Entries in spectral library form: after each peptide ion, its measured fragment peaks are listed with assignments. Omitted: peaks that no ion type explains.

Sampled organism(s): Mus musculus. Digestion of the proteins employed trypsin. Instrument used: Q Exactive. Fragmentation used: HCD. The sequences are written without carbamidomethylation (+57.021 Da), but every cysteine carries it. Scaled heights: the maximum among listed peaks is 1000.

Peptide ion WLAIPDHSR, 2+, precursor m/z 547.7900
- 86.096 | 668 (L/I immonium)
- 110.071 | 97 (H immonium)
- 112.086 | 24 (R-17 immonium)
- 157.133 | 44 (LA-28 internal)
- 158.091 | 24 (y1-17)
- 159.091 | 442 (W immonium)
- 175.118 | 241 (y1)
- 185.128 | 55 (LA internal)
- 213.086 | 28 (PD internal)
- 262.150 | 74 (y2)
- 272.175 | 723 (a2)
- 300.170 | 552 (b2)
- 306.148 | 98 (y5^2)
- 354.180 | 105 (y6-17^2)
- 371.206 | 425 (b3)
- 382.181 | 27 (y3-17)
- 399.209 | 615 (y3)
- 437.174 | 21 (PDHS internal)
- 454.747 | 26 (y8^2)
- 514.236 | 34 (y4)
- 539.275 | 61 (precursor-17^2)
- 593.276 | 34 (y5-18)
- 594.259 | 90 (y5-17)
- 611.288 | 1000 (y5)
- 724.372 | 171 (y6)
- 777.397 | 24 (y7-18)
- 778.382 | 54 (y7-17)
- 795.407 | 743 (y7)
- 908.490 | 154 (y8)
Est. probability: 0.99

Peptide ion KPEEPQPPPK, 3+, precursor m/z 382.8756
- 84.045 | 952 (E-18 immonium)
- 84.081 | 265 (K-17 immonium)
- 101.071 | 176 (Q immonium)
- 101.107 | 17 (a1)
- 102.055 | 109 (E immonium)
- 129.102 | 221 (y1-18)
- 130.086 | 83 (y1-17)
- 147.112 | 200 (y1)
- 167.117 | 63 (PP-28 internal)
- 195.112 | 177 (PP internal)
- 199.107 | 24 (PE-28 internal)
- 208.143 | 16 (b2-18)
- 209.091 | 90 (PE-18 internal)
- 209.128 | 67 (b2-17)
- 219.638 | 128 (y4^2)
- 226.118 | 188 (PQ internal)
- 226.154 | 324 (b2)
- 227.102 | 76 (PE internal)
- 242.622 | 17 (b4^2)
- 244.165 | 488 (y2)
- 292.164 | 32 (PPP internal)
- 323.207 | 106 (y3-18)
- 323.680 | 36 (y6-17^2)
- 337.186 | 261 (b3-18)
- 338.133 | 18 (PEE-18 internal)
- 341.217 | 1000 (y3)
- 355.197 | 122 (b3)
- 356.144 | 201 (PEE internal)
- 438.270 | 734 (y4)
- 456.245 | 24 (a4)
- 466.229 | 275 (b4-18)
- 484.239 | 610 (b4)
- 549.302 | 88 (y5-17)
- 581.292 | 141 (b5)
- 709.349 | 42 (b6)
Est. probability: 0.99

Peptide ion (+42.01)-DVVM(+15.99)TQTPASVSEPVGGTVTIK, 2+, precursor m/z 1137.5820
- 212.102 | 53 (TQ-18 internal)
- 221.095 | 32 (M(+15.99)T-28 internal)
- 229.118 | 180 (a2)
- 230.113 | 67 (TQ internal)
- 231.079 | 88 (M(+15.99)T-18 internal)
- 239.101 | 89 (b2-18)
- 247.110 | 160 (VM(+15.99) internal)
- 249.089 | 106 (M(+15.99)T internal)
- 256.128 | 26 (PAS internal)
- 257.112 | 287 (b2)
- 260.196 | 47 (y2)
- 296.122 | 25 (SEP-18 internal)
- 313.150 | 28 (TQT-18 internal)
- 314.133 | 45 (SEP internal)
- 330.146 | 89 (VM(+15.99)T-18 internal)
- 331.160 | 118 (TQT internal)
- 338.170 | 85 (b3-18)
- 348.158 | 93 (VM(+15.99)T internal)
- 356.180 | 309 (b3)
- 359.136 | 101 (M(+15.99)TQ-18 internal)
- 361.244 | 111 (y3)
- 377.148 | 122 (M(+15.99)TQ internal)
- 412.218 | 29 (PVGGT internal)
- 460.311 | 58 (y4)
- 476.217 | 56 (VM(+15.99)TQ internal)
- 478.193 | 137 (M(+15.99)TQT internal)
- 485.204 | 51 (b4-18)
- 503.215 | 411 (b4)
- 511.286 | 58 (PVGGTV internal)
- 561.359 | 32 (y5)
- 571.270 | 36 (PASVSE internal)
- 586.253 | 113 (b5-18)
- 604.263 | 101 (b5)
- 618.380 | 74 (y6)
- 668.323 | 32 (b6-64)
- 675.401 | 270 (y7)
- 714.307 | 48 (b6-18)
- 721.393 | 28 (y15^2)
- 732.319 | 45 (b6)
- 769.368 | 56 (b7-64)
- 774.475 | 28 (y8)
- 815.357 | 122 (b7-18)
- 833.368 | 239 (b7)
- 871.522 | 611 (y9)
- 982.559 | 29 (y10-18)
- 1000.562 | 98 (y10)
- 1087.594 | 421 (y11)
- 1186.670 | 87 (y12)
- 1273.698 | 151 (y13)
- 1423.766 | 65 (y15-18)
- 1441.784 | 1000 (y15)
- 1525.812 | 34 (y16-17)
- 1542.834 | 229 (y16)
- 1543.838 | 254 (y16 iso1)
- 1653.870 | 56 (y17-17)
- 1670.888 | 34 (y17)
Est. probability: 0.99